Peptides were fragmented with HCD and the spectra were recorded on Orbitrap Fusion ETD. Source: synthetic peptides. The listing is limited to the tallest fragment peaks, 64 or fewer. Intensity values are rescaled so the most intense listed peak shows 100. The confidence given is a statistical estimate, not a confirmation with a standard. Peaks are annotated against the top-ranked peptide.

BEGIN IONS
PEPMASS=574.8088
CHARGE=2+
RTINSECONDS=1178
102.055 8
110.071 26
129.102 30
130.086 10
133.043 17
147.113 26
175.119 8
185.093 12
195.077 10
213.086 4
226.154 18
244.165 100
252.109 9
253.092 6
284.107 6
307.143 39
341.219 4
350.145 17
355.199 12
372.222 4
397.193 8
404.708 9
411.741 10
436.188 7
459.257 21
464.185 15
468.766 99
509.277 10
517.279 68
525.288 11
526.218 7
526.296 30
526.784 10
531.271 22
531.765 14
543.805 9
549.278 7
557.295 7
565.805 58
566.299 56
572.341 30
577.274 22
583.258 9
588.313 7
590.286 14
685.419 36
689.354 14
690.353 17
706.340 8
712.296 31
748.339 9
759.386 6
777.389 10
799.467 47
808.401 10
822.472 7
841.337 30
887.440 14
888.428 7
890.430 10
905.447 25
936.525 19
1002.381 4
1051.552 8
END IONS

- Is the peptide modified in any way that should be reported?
  Negative.

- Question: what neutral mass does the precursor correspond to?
  1147.603 Da, obtained as 2 × (m/z − 1.00728).

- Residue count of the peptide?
  10 residues long.

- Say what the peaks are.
  147.113 [y1+], 244.165 [y2+], 372.222 [y3+], 459.257 [y4+], 572.341 [y5+], 685.419 [y6+], 799.467 [y7+], 936.525 [y8+], 468.766 [y8++], 1051.552 [y9+], 213.086 [b2+], 350.145 [b3+], 464.185 [b4+], 577.274 [b5+], 690.353 [b6+], 777.389 [b7+], 905.447 [b8+], 129.102 [y1-H2O+], 130.086 [y1-NH3+], 226.154 [y2-H2O+], 355.199 [y3-NH3+], 517.279 [y9-H2O++], 195.077 [b2-H2O+], 759.386 [b7-H2O+], 887.440 [b8-H2O+], 888.428 [b8-NH3+], 185.093 [a2+], 436.188 [a4+], 549.278 [a5+], 565.805 [p-H2O++], 566.299 [p-NH3++], 252.109 [HN internal], 253.092 [DH internal], 341.219 [NLL internal], 110.071 [immonium H]

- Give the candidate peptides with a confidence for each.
  PDHNLLSQPK (confidence 99%)

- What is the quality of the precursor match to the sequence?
  The mass error is +3.9 ppm, as the calculated m/z is 574.8066.

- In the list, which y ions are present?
  y1, y2, y3, y4, y5, y6, y7, y8 and y9.